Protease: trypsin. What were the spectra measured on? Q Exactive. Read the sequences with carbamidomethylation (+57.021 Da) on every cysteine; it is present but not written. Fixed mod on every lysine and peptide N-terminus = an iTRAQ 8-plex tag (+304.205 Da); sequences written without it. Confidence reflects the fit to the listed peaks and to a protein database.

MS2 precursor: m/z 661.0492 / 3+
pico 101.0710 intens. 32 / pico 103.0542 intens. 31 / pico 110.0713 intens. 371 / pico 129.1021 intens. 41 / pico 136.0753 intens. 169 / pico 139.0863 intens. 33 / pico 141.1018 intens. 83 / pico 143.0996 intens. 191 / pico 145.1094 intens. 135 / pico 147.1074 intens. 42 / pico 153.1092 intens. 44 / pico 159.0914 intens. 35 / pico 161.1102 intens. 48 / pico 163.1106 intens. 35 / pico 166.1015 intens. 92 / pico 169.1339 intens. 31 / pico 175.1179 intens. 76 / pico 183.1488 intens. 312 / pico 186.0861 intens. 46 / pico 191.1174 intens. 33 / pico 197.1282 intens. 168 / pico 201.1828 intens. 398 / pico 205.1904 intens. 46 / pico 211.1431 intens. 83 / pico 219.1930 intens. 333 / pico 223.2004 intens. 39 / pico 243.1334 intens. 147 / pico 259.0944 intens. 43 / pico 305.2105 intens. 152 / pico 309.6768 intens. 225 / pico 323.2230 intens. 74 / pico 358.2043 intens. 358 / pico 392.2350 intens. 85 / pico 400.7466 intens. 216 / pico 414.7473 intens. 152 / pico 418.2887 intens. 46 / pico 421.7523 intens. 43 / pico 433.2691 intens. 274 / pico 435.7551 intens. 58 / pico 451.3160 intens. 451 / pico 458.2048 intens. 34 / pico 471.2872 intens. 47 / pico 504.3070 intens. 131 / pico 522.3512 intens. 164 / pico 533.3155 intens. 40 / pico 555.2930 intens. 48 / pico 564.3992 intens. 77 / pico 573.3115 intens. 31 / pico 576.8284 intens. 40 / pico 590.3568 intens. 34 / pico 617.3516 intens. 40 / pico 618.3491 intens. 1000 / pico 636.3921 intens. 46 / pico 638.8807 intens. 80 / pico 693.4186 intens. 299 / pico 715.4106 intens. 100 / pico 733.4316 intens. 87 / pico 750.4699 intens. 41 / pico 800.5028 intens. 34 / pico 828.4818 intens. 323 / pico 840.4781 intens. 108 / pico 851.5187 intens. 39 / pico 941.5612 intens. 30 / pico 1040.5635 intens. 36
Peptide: QANPILEAFGNAK
Reliability: leaning, 65%
Runners-up: QANPLLEAFGNAK - doubtful, 30%
Mass alone cannot separate the I and L versions.
Neutral mass: 1980.126 Da
Marked peaks for the first candidate: 101.0710 (immonium Q), 305.2105 (cleaved tag), 433.2691 (b1), 451.3160 (y1), 504.3070 (b2), 522.3512 (y2), 590.3568 (a3), 618.3491 (b3), 636.3921 (y3), 693.4186 (y4), 715.4106 (b4), 828.4818 (b5), 840.4781 (y5), 941.5612 (b6), 1040.5635 (y7)